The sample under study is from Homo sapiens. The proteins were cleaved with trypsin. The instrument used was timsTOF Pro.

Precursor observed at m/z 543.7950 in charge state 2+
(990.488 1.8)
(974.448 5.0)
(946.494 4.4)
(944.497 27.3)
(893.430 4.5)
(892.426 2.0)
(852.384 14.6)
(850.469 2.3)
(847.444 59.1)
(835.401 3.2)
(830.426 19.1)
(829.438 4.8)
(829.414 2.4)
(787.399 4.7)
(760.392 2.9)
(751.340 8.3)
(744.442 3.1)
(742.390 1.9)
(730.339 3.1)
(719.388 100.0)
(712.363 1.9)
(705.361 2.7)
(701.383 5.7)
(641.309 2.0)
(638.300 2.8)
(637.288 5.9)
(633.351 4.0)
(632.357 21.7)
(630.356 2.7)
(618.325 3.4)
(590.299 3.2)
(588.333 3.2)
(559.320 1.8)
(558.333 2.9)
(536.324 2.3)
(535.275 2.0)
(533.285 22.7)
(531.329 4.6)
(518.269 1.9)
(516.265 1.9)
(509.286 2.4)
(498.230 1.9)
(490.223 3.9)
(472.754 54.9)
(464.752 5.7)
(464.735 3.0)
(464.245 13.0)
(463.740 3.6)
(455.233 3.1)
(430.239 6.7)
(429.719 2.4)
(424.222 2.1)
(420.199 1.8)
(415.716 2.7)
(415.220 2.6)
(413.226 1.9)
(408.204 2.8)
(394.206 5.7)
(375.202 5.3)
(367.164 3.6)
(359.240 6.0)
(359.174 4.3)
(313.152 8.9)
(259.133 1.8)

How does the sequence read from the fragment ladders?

The 2+ precursor ion, m/z 543.7950, has neutral mass 1085.575 Da.

y series, read from the C-terminus, beginning at water plus a proton (19.018):
y 359.240: +340.222 = residues not identified by this step
y 533.285: +174.045 = C(+71.04)
y 632.357: +99.072 = V
y 719.388: +87.031 = S
y 847.444: +128.056 = Q
y 944.497: +97.053 = P
From the final y ion to the full peptide (MH+): 142.09 = a gap consistent with A + A

These singly charged ions give only part of the sequence: [142.09 Da]PQSVC[+71.0371][340.222 Da].

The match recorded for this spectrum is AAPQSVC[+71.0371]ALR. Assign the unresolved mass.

The gap of 142.09 is AA, calculated 142.074.
The gap of 340.222 is ALR, calculated 340.222.
The whole peptide comes to 1085.565 Da, against 1085.575 measured.

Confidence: almost certain, 99%
What each peak is: y3 at 359.24 | y4 at 533.29 | y5 at 632.36 | y6 at 719.39 | y7 at 847.44 | y7^2+ at 424.22 | y8 at 944.50 | y8^2+ at 472.75 | b5 at 455.23 | y4-NH3 at 516.27 | y6-H2O at 701.38 | y7-H2O at 829.44 | y7-NH3 at 830.43 | y7-H2O^2+ at 415.22 | y7-NH3^2+ at 415.72 | y8-H2O^2+ at 463.74 | y8-NH3^2+ at 464.25 | p-NH3^2+ at 535.28 | int. PQS at 313.15 | int. C[+71.0371]AL at 359.17